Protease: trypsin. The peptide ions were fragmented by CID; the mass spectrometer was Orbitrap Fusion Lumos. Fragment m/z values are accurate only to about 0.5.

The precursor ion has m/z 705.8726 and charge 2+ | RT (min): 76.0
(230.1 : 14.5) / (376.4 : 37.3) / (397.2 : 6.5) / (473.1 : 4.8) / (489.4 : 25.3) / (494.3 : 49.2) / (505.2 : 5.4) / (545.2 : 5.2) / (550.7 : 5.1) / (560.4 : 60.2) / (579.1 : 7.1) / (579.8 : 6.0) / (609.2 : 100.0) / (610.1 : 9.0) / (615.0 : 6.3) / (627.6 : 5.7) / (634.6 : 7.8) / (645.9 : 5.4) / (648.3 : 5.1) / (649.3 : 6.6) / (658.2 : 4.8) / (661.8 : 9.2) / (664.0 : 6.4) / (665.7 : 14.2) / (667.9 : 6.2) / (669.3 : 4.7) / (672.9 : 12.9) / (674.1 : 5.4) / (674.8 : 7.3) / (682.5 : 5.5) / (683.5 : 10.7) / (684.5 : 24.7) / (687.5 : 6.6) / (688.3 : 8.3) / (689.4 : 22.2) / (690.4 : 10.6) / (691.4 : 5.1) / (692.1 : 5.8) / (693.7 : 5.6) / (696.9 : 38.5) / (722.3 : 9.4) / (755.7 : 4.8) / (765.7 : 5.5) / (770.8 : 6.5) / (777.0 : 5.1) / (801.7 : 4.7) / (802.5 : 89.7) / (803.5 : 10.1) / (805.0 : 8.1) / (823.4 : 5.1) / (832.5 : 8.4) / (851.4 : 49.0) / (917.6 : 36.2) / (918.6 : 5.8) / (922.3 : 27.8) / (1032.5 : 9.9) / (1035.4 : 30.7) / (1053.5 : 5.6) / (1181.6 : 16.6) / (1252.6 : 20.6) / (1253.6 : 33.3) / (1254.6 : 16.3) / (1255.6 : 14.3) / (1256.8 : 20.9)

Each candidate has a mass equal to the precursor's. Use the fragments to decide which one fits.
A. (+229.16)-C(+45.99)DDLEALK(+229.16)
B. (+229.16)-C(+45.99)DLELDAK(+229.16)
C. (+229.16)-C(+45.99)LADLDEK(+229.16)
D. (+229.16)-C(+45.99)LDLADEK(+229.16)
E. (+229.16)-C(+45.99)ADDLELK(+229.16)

Which one? A, (+229.16)-C(+45.99)DDLEALK(+229.16).

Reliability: confident, 99%
Annotation: 376.4 -> y1; 489.4 -> y2; 494.3 -> b2; 560.4 -> y3; 609.2 -> b3; 610.1 -> b3 isotope; 689.4 -> y4; 690.4 -> y4 isotope; 696.9 -> prec-H2O 2+; 722.3 -> b4; 802.5 -> y5; 803.5 -> y5 isotope; 823.4 -> a5; 851.4 -> b5; 917.6 -> y6; 918.6 -> y6 isotope; 922.3 -> b6; 1032.5 -> y7; 1035.4 -> b7